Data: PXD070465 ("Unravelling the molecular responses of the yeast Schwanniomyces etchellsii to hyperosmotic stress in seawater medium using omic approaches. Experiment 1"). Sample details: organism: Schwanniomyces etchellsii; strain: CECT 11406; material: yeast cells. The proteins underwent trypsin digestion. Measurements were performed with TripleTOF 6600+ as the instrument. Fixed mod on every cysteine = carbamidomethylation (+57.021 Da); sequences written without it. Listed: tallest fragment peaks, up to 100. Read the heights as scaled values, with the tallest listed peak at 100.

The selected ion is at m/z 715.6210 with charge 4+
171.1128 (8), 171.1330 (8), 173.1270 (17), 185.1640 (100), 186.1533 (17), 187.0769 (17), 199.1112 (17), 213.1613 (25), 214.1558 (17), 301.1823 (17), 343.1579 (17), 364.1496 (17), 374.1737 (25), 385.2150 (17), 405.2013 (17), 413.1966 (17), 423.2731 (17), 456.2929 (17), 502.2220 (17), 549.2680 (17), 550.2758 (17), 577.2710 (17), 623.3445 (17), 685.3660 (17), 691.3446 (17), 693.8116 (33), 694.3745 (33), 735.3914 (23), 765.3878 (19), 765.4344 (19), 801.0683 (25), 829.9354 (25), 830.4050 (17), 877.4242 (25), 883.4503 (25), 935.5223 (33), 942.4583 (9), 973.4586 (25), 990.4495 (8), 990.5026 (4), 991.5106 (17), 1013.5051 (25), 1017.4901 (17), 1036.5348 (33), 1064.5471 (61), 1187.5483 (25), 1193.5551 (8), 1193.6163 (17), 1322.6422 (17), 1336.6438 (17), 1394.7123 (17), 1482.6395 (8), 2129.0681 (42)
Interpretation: VIGDVTFGPMLAHKAEEEGIAAAEYIK
Posterior probability: 90%
Alternative assignments: none close
Elemental formula: C129H203N31O40S
Monoisotopic mass: 2858.4524 Da
Precursor error: +0.9 ppm
Intensity explained: 35%
Bonds covered: 11 of 26
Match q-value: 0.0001
Measured neutral mass: 2858.455 Da
Order not fixed by the main ion series: V1-I2, G3-D4, V5-M10, L11-A12, H13-A15, I20-A21, A23-K27
Peak identities: y5 623.3445, y6 694.3745, y9 935.5223, y10 1064.5471, y11 1193.6163, y12 1322.6422, y15++ 829.9354, b2 213.1613, b4 385.2150, b10 1017.4901, b19++ 991.5106, a2 185.1640, int AEY 364.1496